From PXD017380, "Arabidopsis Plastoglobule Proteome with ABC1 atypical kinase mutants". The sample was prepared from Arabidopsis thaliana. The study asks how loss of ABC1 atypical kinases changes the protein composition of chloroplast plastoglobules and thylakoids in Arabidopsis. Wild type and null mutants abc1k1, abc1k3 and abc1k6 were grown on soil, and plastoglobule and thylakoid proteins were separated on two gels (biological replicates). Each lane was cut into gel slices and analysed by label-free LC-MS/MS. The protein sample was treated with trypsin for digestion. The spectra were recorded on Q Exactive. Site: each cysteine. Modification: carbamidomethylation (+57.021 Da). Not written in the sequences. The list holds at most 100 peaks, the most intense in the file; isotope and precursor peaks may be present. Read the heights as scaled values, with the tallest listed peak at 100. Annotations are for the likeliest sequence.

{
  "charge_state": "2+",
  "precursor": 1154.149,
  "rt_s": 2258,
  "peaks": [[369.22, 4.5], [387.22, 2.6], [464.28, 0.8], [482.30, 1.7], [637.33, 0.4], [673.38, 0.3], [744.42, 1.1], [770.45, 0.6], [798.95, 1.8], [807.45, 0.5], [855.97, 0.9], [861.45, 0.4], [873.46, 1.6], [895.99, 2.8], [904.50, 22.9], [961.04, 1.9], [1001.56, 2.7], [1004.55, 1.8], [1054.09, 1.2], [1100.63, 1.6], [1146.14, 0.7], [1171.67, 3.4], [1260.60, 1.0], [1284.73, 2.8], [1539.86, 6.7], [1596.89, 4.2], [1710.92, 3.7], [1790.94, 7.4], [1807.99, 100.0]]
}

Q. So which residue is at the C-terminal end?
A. R, arginine.

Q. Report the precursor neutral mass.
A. Take the m/z, subtract 1.00728, multiply what remains by 2, and you get 2306.283 Da.

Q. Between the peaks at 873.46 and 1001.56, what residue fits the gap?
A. Here the gap is 128.10, a match for lysine (K) with its residue mass of 128.09.

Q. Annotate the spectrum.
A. 673.38 [y6] | 744.42 [y7 +A] | 873.46 [y8 +E] | 1001.56 [y9 +K] | 1100.63 [y10 +V] | 1171.67 [y11 +A] | 1284.73 [y12 +L] | 1539.86 [y15 +PSA] | 770.45 [y15^2+] | 1596.89 [y16 +G] | 798.95 [y16^2+] | 1710.92 [y17 +N] | 855.97 [y17^2+] | 1807.99 [y18 +P] | 904.50 [y18^2+] | 961.04 [y19^2+ +I] | 1004.55 [y20^2+ +S] | 1054.09 [y21^2+ +V] | 387.22 [b4] | 1790.94 [y18-NH3] | 895.99 [y18-NH3^2+] | 482.30 [b5-H2O]

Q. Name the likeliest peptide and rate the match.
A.
  TVVSIPNGPSALAVKEAAWGLAR (confidence 0.99)

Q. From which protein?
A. Fructose-bisphosphate aldolase 1, chloroplastic (FBA1, Q9SJU4), residues 189 to 211 (not unique: other genes encoding it, 3).

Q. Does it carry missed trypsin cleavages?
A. Count: 1. Location: after K15.

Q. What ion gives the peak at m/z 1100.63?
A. That peak, m/z 1100.63, is y10: the last 10 residues (VKEAAWGLAR), charge 1+.